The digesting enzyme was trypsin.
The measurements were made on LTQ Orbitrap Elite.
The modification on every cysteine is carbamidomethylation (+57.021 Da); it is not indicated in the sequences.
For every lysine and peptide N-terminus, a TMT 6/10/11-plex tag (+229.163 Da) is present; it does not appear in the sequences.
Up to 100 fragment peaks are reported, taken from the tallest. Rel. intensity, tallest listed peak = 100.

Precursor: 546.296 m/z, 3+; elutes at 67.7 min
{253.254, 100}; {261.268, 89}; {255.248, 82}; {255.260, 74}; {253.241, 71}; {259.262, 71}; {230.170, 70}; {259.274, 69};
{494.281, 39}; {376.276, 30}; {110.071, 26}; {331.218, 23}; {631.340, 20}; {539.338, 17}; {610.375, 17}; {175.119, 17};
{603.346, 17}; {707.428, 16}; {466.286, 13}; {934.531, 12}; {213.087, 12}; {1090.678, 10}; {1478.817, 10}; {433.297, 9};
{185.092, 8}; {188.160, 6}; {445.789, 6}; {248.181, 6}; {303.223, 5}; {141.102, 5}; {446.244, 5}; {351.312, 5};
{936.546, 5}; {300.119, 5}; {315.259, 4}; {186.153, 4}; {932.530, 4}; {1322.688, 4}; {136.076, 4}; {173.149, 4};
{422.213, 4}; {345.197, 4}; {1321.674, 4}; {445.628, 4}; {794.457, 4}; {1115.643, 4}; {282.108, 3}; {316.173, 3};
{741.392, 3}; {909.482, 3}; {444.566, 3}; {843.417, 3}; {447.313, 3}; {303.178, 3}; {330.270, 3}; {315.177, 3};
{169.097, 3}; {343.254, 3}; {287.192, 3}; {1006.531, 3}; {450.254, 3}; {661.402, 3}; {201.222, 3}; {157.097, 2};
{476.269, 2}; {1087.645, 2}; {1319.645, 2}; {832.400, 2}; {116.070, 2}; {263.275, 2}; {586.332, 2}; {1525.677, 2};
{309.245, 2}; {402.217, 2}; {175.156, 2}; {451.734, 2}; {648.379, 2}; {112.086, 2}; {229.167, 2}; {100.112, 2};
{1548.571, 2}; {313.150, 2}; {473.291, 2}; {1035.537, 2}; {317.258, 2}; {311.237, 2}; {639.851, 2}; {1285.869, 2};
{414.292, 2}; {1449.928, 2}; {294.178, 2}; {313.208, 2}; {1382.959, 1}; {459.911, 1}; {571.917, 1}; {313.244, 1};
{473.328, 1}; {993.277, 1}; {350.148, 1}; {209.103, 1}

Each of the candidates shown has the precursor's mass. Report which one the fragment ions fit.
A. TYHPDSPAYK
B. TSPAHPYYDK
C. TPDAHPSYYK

TYHPDSPAYK, listed as A. Per candidate, the matched b and y ions number 13 for A, 3 for B and 3 for C.

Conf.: secure, 99%
Peak annotations: 110.071 imm H, 136.076 imm Y, 230.170 intact tag, 282.108 internal PDS-18, 300.119 internal PDS, 303.223 a1, 316.173 b3^2, 331.218 b1, 350.148 internal HPD, 376.276 y1, 422.213 b5^2, 446.244 y6-18^2, 466.286 a2, 476.269 b2-18, 494.281 b2, 539.338 y2, 603.346 a3, 610.375 y3, 631.340 b3, 707.428 y4, 794.457 y5, 843.417 b5, 909.482 y6, 1006.531 y7